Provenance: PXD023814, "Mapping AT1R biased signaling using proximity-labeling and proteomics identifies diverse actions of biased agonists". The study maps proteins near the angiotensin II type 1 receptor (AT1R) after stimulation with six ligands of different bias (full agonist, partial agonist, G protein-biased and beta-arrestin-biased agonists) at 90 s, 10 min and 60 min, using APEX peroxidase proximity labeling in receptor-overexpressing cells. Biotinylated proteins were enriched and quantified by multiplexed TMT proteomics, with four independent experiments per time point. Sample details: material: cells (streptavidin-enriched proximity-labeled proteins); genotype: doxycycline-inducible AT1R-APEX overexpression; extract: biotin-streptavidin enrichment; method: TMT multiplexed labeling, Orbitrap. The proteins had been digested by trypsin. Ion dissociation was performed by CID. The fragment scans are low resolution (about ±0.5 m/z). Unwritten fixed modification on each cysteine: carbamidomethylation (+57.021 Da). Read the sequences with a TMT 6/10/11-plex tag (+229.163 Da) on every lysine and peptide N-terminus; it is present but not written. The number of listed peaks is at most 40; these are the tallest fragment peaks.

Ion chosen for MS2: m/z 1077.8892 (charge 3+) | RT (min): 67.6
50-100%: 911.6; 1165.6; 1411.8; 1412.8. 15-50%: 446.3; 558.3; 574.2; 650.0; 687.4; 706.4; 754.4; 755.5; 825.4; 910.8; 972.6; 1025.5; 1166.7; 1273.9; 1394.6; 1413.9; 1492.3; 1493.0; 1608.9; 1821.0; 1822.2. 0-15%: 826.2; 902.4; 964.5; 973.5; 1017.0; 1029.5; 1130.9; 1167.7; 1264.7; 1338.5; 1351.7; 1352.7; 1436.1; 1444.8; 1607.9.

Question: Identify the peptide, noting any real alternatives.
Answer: TVQPVAM(+15.99)GPDGLPVDASSVSNNYIQTLGR
Confidence in the match: 99%

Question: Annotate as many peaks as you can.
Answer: b12 M+1 = 1412.8, b12 = 1411.8, y10 = 1165.6, y10 M+1 = 1166.7, b3 = 558.3, b7 = 972.6, b11 2+ = 650.0, y5 = 574.2, b5 = 754.4, y17 2+ = 910.8, y6 = 687.4, y17 M+1 = 1822.2, y4 = 446.3, b6 = 825.4, b12 2+ = 706.4, y17 = 1821.0, y8 = 964.5, b8 = 1029.5, y11 = 1264.7, y17-NH3 2+ or y17-H2O 2+ = 902.4, b6 M+1 = 826.2, b7 M+1 = 973.5, b14 = 1607.9, y12 = 1351.7, y22 2+ = 1130.9, y12 M+1 = 1352.7

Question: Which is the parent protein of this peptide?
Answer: Catenin delta-1 (CTNND1, O60716), residues 152 to 180.

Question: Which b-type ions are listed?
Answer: b3, b5, b6, b7, b8, b11, b12 and b14.